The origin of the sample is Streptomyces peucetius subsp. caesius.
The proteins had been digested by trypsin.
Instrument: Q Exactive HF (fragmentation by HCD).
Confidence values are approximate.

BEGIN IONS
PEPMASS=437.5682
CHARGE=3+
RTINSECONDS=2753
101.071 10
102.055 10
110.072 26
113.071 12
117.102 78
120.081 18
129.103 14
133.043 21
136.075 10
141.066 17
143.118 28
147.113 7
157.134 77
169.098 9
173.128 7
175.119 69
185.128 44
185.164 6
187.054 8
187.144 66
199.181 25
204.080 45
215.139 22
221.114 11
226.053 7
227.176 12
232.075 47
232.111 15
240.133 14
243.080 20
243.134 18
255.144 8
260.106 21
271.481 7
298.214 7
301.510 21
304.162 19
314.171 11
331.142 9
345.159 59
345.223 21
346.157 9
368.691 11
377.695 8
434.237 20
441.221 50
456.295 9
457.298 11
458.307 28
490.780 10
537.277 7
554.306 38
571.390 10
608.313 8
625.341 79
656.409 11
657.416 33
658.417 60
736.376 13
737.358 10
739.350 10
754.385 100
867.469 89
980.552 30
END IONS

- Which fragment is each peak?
  175.12 = y1 | 304.16 = y2 | 441.22 = y3 | 221.11 = y3^2 | 554.31 = y4 | 625.34 = y5 | 754.39 = y6 | 377.70 = y6^2 | 867.47 = y7 | 434.24 = y7^2 | 980.55 = y8 | 490.78 = y8^2 | 260.11 = b2 | 331.14 = b3 | 537.28 = y4-NH3 | 608.31 = y5-NH3 | 736.38 = y6-H2O | 737.36 = y6-NH3 | 368.69 = y6-H2O^2 | 232.11 = a2 | 298.21 = int. ALL | 314.17 = int. LEA | 345.16 = int. C(+57.02)AL | 102.06 = immonium E | 110.07 = immonium H | 133.04 = immonium C(cam)

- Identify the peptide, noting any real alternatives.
  VC(+57.02)ALLEALHER - 0.99

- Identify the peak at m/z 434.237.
  The annotation at m/z 434.237 is y7^2, which stands for the last 7 residues (LEALHER), charge 2+.

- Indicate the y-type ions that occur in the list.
  y1, y2, y3, y4, y5, y6, y7 and y8.

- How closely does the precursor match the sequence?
  +1.2 ppm, based on a calculated m/z of 437.5677.

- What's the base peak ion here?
  m/z 754.385 is identified as y6, representing the last 6 residues (EALHER), charge 1+.